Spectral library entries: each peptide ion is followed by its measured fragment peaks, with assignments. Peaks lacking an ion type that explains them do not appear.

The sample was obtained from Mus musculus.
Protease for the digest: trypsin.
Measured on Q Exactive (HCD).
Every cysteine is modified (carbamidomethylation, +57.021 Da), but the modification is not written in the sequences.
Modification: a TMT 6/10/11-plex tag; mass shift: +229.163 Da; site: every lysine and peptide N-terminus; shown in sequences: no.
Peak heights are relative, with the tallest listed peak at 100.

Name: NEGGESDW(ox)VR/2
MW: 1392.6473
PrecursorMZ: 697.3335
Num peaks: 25
102.056 10 E immonium
112.088 8 R-NH3 immonium
158.093 17 y1-NH3+
175.119 83 y1+
230.170 72 whole tag
257.161 12 y2-NH3+
274.187 11 y2+
316.218 18 a1+
331.150 9 y5-NH3++
344.213 30 b1+
445.263 15 a2+
459.234 14 y3-NH3+
473.257 27 b2+
476.262 86 y3+
530.277 9 b3+
587.297 17 b4+
678.321 19 y5+
688.343 5 a5+
688.824 5 prec-NH3++
716.343 21 b5+
900.390 9 b7-H2O+
901.381 5 b7-NH3+
918.401 100 b7+
921.405 20 y8+
1120.472 9 b8+
Probability: 90%

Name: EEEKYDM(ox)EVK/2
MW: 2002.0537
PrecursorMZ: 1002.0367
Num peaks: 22
230.171 56 whole tag
331.218 2 a1+
359.214 9 b1+
376.276 35 y1+
475.347 18 y2+
488.257 9 b2+
586.376 2 y3-H2O+
589.301 3 a3+
604.388 4 y3+
617.299 7 b3+
626.827 13 b6++
687.425 37 y4-CH4SO+
751.424 2 y4+
802.451 7 y5-CH4SO+
946.558 2 a4+
947.559 2 a4+ isotope
965.515 3 y6-CH4SO+
970.037 72 prec-CH4SO++
970.538 100 prec-CH4SO++ isotope
974.556 8 b4+
1252.649 21 b6+
1464.723 3 b8-CH4SO+
Probability: 99%